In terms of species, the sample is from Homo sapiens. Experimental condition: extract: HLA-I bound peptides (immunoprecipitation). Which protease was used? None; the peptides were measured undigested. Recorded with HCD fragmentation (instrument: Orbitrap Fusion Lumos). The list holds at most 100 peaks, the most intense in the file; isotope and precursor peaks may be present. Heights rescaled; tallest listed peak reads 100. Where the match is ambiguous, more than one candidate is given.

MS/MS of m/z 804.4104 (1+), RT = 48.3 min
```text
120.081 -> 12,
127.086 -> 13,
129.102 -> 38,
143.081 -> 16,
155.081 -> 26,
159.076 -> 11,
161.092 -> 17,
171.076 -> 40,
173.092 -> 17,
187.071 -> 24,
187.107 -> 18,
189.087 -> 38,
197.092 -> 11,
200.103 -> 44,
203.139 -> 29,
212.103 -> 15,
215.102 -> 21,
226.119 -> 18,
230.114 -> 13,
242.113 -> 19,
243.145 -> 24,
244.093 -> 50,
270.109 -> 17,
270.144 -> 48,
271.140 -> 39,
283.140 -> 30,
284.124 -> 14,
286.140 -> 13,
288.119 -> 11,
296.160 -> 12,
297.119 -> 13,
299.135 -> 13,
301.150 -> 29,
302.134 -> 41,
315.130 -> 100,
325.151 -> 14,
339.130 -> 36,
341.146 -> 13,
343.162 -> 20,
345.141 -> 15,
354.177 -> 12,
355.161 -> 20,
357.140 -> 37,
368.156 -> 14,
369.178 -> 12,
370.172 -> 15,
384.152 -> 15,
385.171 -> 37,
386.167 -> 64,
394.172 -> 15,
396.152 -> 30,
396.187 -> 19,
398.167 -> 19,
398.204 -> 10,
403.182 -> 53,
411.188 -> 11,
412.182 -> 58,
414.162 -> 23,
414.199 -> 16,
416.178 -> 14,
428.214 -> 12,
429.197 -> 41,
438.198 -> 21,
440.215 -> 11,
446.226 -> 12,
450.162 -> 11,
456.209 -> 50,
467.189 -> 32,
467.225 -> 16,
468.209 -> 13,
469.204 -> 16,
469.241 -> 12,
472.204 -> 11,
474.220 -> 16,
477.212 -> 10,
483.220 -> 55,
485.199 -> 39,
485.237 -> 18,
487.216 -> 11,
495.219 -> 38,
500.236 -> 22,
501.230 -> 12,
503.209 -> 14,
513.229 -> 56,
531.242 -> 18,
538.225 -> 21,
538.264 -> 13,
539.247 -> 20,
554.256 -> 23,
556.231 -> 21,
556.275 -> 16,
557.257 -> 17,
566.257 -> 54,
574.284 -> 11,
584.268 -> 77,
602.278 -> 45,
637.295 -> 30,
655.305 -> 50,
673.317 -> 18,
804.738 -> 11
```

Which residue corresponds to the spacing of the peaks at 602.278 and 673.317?
The residue matching the gap of 71.039 is alanine (A), residue mass 71.037.

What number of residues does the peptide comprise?
The peptide is 9 residues long.

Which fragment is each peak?
315.13	internal DAGA
584.27	b7-H2O
513.23	b6-H2O
403.18	b4
655.31	b8-H2O
244.09	internal DAG
456.21	b5-H2O
602.28	b7
200.10	internal AGA
302.13	internal SVD
271.14	internal AGAA
189.09	b2
385.17	b4-H2O
203.14	y2
343.16	internal VDAG
673.32	b8
531.24	b6
161.09	a2
474.22	b5
284.12	internal SVD-H2O
286.14	internal VDA
446.23	a5
574.28	a7

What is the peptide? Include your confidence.
TSVDAGAAL
Confidence in the match: 0.99

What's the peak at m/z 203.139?
m/z 203.139 = y2; the last 2 residues (AL), charge 1+.

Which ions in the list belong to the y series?
y2.

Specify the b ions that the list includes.
b2, b4, b5, b6, b7 and b8.

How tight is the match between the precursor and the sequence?
The error is +0.8 ppm, given a calculated m/z of 804.4098.